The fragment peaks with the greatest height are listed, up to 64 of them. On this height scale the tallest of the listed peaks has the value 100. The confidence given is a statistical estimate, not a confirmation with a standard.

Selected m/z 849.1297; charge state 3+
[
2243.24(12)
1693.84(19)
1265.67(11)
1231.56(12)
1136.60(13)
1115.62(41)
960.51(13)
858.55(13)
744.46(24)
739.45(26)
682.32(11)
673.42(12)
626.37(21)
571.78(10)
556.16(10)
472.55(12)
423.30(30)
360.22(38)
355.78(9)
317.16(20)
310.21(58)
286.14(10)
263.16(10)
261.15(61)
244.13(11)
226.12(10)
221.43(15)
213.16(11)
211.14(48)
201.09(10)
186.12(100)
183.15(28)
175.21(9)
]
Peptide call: MGKPLVIIAEEVEGEALATLVVNK + a sodium ion in place of a proton (+21.982 Da) (site open) (prob. 40%)
Precursor neutral mass: 2544.367 Da
Marked peaks: 261.15 (y2), 310.21 (PLV internal), 360.22 (y3), 423.30 (PLVI internal), 739.45 (b7), 744.46 (y7), 626.37 (b6), 317.16 (b3), 1693.84 (y16), 960.51 (y18 2+), 673.42 (y6), 244.13 (y2-NH3), 1265.67 (y12)

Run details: Material from Nitrospira moscoviensis was analysed. Sample conditions: run type: fraction series; strain: M-1; genome: NZ_CP011801.1; material: cells; medium: NOB mineral salts medium with nitrite; setting: membrane bioreactor, steady state; extract: soluble protein fraction, high pH reversed-phase fractionated; fraction: high pH fraction 1. Enzymatic digestion was performed using trypsin. Acquisition was done on Q Exactive.